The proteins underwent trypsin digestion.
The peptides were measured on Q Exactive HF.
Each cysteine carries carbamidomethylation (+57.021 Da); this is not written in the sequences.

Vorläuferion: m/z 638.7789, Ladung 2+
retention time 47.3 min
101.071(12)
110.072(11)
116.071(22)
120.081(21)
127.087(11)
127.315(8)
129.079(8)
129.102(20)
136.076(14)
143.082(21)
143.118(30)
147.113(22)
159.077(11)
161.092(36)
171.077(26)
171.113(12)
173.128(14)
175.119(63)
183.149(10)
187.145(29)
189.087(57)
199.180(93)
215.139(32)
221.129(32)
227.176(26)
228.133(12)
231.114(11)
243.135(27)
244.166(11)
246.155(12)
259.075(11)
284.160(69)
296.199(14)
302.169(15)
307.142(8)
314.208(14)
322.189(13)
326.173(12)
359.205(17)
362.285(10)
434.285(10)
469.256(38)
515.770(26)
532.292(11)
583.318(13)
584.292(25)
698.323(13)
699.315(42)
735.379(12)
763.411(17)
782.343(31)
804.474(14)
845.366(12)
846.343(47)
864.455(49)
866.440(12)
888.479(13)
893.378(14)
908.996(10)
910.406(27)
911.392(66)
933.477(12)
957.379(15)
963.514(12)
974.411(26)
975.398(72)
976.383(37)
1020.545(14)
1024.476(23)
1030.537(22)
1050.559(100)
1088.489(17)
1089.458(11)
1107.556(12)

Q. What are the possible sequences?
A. STIEM[Oxidation]N[Deamidated]DFFR, 98%

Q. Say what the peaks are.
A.
175.119	y1 +R
322.189	y2 +F
469.256	y3 +F
584.292	y4 +D
699.315	y5 +N[Deamidated]
846.343	y6 +M[Oxidation]
975.398	y7 +E
1088.489	y8 +I
189.087	b2 +ST
302.169	b3 +I
911.392	y7-64
957.379	y7-18
1024.476	y8-64
171.077	b2-18
284.160	b3-18
161.092	a2
120.081	imm F

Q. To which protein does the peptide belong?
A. VWFD domain-containing protein (CAUS1442_LOCUS2812, A0A7R9WQ56), residues 660 to 669.

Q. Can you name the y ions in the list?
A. y1, y2, y3, y4, y5, y6, y7 and y8.

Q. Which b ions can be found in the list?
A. b2 and b3.

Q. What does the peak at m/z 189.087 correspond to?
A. The annotation at m/z 189.087 is b2, which stands for the first 2 residues (ST), charge 1+.